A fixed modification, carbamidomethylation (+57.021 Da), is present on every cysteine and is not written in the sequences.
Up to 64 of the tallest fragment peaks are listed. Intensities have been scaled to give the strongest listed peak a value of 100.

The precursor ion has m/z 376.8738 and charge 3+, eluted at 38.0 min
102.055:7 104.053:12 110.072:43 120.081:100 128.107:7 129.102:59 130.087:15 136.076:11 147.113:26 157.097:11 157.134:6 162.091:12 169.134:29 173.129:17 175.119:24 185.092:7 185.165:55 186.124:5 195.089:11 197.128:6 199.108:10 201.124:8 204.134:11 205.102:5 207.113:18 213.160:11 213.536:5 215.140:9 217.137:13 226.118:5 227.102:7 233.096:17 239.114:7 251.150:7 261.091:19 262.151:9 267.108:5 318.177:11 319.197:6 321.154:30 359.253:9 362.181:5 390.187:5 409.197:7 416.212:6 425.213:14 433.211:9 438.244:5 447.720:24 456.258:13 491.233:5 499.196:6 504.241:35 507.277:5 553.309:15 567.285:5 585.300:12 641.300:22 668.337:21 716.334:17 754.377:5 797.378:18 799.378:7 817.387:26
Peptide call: VIVTMEHTAK - 0.99
Calculated monoisotopic mass: 1127.6009 Da
Share of listed intensity explained: 35%
Backbone bonds with an ion: 7 of 9
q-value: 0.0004
Protein: Uncharacterized protein (DPMN_089938, A0A9D4KX91)
Protein positions: 201-210
Neutral mass: 1127.600 Da
Interpreted peaks:
102.055 7 imm. E
104.053 12 imm. M
110.072 43 imm. H
120.081 100 ?
128.107 7 ?
129.102 59 y_1-H2O
130.087 15 y_1-NH3
136.076 11 ?
147.113 26 y_1
157.097 11 ?
157.134 6 ?
162.091 12 ?
169.134 29 ?
173.129 17 ?
175.119 24 ?
185.092 7 ?
185.165 55 a_2
186.124 5 ?
195.089 11 ?
197.128 6 ?
199.108 10 ?
201.124 8 y_2-NH3
204.134 11 ?
205.102 5 ?
207.113 18 ?
213.160 11 b_2
213.536 5 ?
215.140 9 ?
217.137 13 ?
226.118 5 ?
227.102 7 ?
233.096 17 ?
239.114 7 ?
251.150 7 ?
261.091 19 ?
262.151 9 ?
267.108 5 ?
318.177 11 ?
319.197 6 y_3
321.154 30 ?
359.253 9 ?
362.181 5 ?
390.187 5 ?
409.197 7 y_7++
416.212 6 ?
425.213 14 ?
433.211 9 ?
438.244 5 y_4-H2O
447.720 24 ?
456.258 13 y_4
491.233 5 ?
499.196 6 TMEH internal
504.241 35 ?
507.277 5 ?
553.309 15 ?
567.285 5 y_5-H2O
585.300 12 y_5
641.300 22 ?
668.337 21 ?
716.334 17 y_6
754.377 5 ?
797.378 18 ?
799.378 7 y_7-H2O
817.387 26 y_7

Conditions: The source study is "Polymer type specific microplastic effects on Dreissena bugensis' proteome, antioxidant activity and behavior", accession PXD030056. The sample derives from Dreissena rostriformis bugensis. Conditions of this sample: material: digestive gland. Digested with trypsin. Acquired on Q Exactive HF-X.